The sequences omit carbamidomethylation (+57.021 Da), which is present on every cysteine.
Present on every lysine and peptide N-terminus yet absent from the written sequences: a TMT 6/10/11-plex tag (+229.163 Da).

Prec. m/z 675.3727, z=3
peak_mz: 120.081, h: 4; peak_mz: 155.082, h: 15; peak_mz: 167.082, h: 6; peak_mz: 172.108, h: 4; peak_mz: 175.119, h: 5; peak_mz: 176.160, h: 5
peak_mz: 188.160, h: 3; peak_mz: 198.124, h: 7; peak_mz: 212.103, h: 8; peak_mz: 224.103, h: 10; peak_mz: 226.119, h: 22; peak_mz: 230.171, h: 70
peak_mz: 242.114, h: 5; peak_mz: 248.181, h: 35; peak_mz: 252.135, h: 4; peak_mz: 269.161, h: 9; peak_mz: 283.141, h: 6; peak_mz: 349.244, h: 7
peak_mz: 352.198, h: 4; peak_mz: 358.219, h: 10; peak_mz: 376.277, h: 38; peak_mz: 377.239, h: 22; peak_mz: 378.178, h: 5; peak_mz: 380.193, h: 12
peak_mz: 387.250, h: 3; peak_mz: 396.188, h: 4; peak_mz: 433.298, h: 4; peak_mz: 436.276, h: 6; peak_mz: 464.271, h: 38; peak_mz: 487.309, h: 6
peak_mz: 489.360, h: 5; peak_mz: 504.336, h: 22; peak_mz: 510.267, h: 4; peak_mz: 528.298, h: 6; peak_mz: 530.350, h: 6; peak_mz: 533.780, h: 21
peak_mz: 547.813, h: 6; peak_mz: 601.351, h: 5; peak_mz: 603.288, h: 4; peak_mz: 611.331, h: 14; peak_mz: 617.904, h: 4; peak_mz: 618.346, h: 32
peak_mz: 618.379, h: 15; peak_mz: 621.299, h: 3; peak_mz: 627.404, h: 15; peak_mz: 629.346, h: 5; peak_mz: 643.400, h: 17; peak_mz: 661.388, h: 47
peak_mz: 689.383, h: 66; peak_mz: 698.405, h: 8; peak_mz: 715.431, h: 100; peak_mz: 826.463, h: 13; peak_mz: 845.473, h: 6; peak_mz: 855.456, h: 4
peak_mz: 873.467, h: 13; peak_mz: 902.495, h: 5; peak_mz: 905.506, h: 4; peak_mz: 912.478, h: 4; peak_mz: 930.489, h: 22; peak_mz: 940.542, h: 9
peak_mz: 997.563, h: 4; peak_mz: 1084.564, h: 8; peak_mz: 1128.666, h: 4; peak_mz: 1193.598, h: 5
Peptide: FSPGAPSGPGPQPNQK (near certain)
Mods: only the fixed ones
Error: +3.5 ppm
Share of listed intensity explained: 79%
Bonds covered: 12 of 15
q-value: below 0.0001
Protein: Zyxin (Zyx, Q62523)
Residues: 271-286
Species: Mus musculus
Precursor neutral mass: 2023.096 Da
Residues the ladder does not order: P3-G4, P6-S7, P11-Q12
Peaks accounted for:
- y4+, 715.431
- intact tag, 230.171
- b5+, 689.383
- a5+, 661.388
- b2+, 464.271
- y1+, 376.277
- b4+, 618.346
- b1+, 377.239
- y2+, 504.336
- b8+, 930.489
- internal PQ, 226.119
- y3+, 618.379
- internal PG, 155.082
- y10-NH3++, 611.331
- b7+, 873.467
- y5-NH3+, 826.463
- internal PGPQ, 380.193
- internal SPG-H2O, 224.103
- y4++, 358.219
- y6+, 940.542
- y4-NH3+, 698.405
- internal PN, 212.103
- b10+, 1084.564
- internal PQ-CO, 198.124
- a1+, 349.244
- y8++, 547.813
- a7+, 845.473
- y2-NH3+, 487.309
- internal GPQ, 283.141
- a2+, 436.276
- a8+, 902.495
- y3-NH3+, 601.351
- internal SPG, 242.114
- y7+, 997.563
- internal PSGPG, 396.188
- b8-H2O+, 912.478
- b7-H2O+, 855.456
- F immonium, 120.081
- internal PGP, 252.135

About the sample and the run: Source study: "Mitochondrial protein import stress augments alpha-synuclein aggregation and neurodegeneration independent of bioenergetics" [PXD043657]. The sample material stems from Mus musculus. Sample details: material: spinal cord, Triton X-100 insoluble fraction; extract: 0.5% Triton X-100 insoluble fraction. Proteolytic enzyme: trypsin. Data acquired on Orbitrap Fusion Lumos.